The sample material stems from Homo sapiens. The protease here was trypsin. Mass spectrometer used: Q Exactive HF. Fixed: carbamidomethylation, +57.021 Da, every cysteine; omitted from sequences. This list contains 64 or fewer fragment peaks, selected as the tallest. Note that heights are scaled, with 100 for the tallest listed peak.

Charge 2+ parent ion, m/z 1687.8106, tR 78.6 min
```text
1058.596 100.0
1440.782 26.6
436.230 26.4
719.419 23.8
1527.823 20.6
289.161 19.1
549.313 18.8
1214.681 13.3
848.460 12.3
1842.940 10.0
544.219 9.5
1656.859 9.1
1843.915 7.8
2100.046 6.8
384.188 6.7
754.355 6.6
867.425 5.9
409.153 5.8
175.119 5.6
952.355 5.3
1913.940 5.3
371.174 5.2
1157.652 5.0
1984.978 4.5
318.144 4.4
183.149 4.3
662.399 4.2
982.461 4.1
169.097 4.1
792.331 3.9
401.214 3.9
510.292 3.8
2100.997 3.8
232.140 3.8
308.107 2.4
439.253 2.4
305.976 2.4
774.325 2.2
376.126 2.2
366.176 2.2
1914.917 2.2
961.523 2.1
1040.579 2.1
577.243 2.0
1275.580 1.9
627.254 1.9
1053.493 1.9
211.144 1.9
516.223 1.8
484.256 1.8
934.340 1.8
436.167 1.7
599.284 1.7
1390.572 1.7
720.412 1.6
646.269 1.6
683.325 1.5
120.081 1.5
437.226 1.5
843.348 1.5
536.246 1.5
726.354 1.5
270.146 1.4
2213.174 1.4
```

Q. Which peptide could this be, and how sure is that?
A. FCTPASQCPIIDAAWESPEGVPIEGIIFGGR
Posterior probability: 0.99
Lower-ranked matches: -

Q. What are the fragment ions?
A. y(1) (175.119), y(2) (232.140), y(3) (289.161), y(4) (436.230), y(5) (549.313), y(6) (662.399), y(7) (719.419), y(8) (848.460), y(10) (1058.596), y(11) (1157.652), y(12) (1214.681), y(14) (1440.782), y(15) (1527.823), y(16) (1656.859), y(17) (1842.940), y(20) (2100.046), b(2) (308.107), b(3) (409.153), b(5) (577.243), b(7) (792.331), b(8) (952.355), b(11) (1275.580), y(10)-H2O (1040.579), b(6)-H2O (646.269), b(7)-H2O (774.325), b(8)-H2O (934.340), internal PA (169.097), internal PI-CO (183.149), internal PI (211.144), internal TPA (270.146), internal CPI (371.174), internal SQC (376.126), internal PASQ (384.188), internal PIID (439.253), internal CPII (484.256), internal PIIDA (510.292), internal PASQC (544.219), imm F (120.081)

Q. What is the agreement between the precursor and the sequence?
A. Calculated m/z: 1687.8128; error: -1.3 ppm.